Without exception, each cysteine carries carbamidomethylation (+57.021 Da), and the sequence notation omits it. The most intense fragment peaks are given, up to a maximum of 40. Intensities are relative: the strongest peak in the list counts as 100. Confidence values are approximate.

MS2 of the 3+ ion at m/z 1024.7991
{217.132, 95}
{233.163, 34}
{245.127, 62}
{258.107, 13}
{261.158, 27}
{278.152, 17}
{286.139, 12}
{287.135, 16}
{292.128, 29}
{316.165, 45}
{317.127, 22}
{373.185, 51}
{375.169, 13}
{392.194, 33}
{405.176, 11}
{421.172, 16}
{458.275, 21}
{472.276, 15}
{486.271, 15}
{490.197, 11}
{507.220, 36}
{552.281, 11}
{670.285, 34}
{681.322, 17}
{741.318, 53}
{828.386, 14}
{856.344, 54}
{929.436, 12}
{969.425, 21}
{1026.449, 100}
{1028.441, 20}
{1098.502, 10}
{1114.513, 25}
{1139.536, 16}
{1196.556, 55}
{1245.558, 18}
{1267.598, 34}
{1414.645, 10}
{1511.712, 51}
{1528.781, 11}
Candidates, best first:
1) FLYQEFTGQMMGQPFAGIGIDAYDNMK (99%)
Mods: none
Theoretical neutral mass: 3071.3867 Da
Precursor error: -3.7 ppm
Share of listed intensity explained: 93%
From protein: DUF1579 domain-containing protein (NITMOv2_0449, A0A0K2G7H0)
Protein positions: 91-117
Taxon: Nitrospira moscoviensis
Residues whose order the peaks leave open: F1-L2, Y3-Q4, G8-Q9, M11-Q13, M26-K27
Peaks accounted for: y9+ = 1026.45 | internal PF-CO = 217.13 | internal PF = 245.13 | y11+ = 1196.56 | y7+ = 856.34 | y6+ = 741.32 | internal QPF = 373.19 | y14+ = 1511.71 | internal PFA = 316.17 | y4+ = 507.22 | y5+ = 670.29 | y12+ = 1267.60 | a2+ = 233.16 | y3+ = 392.19 | internal YQ = 292.13 | b2+ = 261.16 | b9+ = 1114.51 | internal GQM = 317.13 | y8+ = 969.43 | b10+ = 1245.56 | b5+ = 681.32 | y2+ = 278.15 | y10+ = 1139.54 | internal YQE = 421.17 | internal TGQ = 287.14 | internal PFAGI = 486.27 | b6+ = 828.39 | y3-NH3+ = 375.17 | internal QE = 258.11 | internal GID = 286.14 | b7+ = 929.44 | internal QEF = 405.18 | b4+ = 552.28 | y4-NH3+ = 490.20 | y13+ = 1414.65

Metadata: The sample derives from Nitrospira moscoviensis. The enzyme used for digestion was trypsin. Data were collected on Q Exactive.